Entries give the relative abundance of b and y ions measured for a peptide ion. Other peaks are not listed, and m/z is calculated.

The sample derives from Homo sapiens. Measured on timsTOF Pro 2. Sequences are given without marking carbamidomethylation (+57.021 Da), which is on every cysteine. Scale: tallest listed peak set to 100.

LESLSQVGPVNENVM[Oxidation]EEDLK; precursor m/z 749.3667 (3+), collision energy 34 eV
MZ 243.134 INT 59 [b2]
MZ 260.197 INT 37 [y2]
MZ 375.224 INT 72 [y3]
MZ 390.676 INT 92 [y6²⁺]
MZ 440.210 INT 100 [y7²⁺]
MZ 443.250 INT 51 [b4]
MZ 497.232 INT 65 [y8²⁺]
MZ 504.266 INT 40 [y4]
MZ 618.774 INT 90 [y10²⁺]
MZ 633.309 INT 87 [y5]
MZ 658.341 INT 56 [b6]
MZ 716.835 INT 35 [y12²⁺]
MZ 745.346 INT 54 [y13²⁺]
MZ 757.409 INT 91 [b7]
MZ 780.344 INT 86 [y6]
MZ 794.880 INT 89 [y14²⁺]
MZ 814.430 INT 40 [b8]
MZ 879.413 INT 61 [y7]
MZ 902.425 INT 60 [y16²⁺]
MZ 993.456 INT 63 [y8]
MZ 1010.552 INT 42 [b10]
MZ 1122.498 INT 28 [y9]
MZ 1124.595 INT 36 [b11]
MZ 1236.541 INT 52 [y10]
MZ 1367.680 INT 25 [b13]

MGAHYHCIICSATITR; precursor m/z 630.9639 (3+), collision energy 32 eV
MZ 389.251 INT 45 [y3]
MZ 397.165 INT 61 [b4]
MZ 404.703 INT 97 [y7²⁺]
MZ 429.163 INT 100 [b7²⁺]
MZ 485.705 INT 98 [b8²⁺]
MZ 490.298 INT 77 [y4]
MZ 542.247 INT 80 [b9²⁺]
MZ 560.229 INT 43 [b5]
MZ 561.336 INT 52 [y5]
MZ 622.262 INT 76 [b10²⁺]
MZ 648.367 INT 85 [y6]
MZ 697.287 INT 73 [b6]
MZ 808.398 INT 33 [y7]
MZ 857.318 INT 69 [b7]
MZ 921.482 INT 36 [y8]
MZ 970.402 INT 45 [b8]

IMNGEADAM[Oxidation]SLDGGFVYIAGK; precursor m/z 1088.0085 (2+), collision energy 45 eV
MZ 245.132 INT 53 [b2]
MZ 275.171 INT 61 [y3]
MZ 388.255 INT 92 [y4]
MZ 416.196 INT 69 [b4]
MZ 545.239 INT 77 [b5]
MZ 650.387 INT 45 [y6]
MZ 731.303 INT 75 [b7]
MZ 802.340 INT 100 [b8]
MZ 854.477 INT 86 [y8]
MZ 911.499 INT 62 [y9]
MZ 1026.526 INT 49 [y10]
MZ 1139.609 INT 60 [y11]
MZ 1226.642 INT 47 [y12]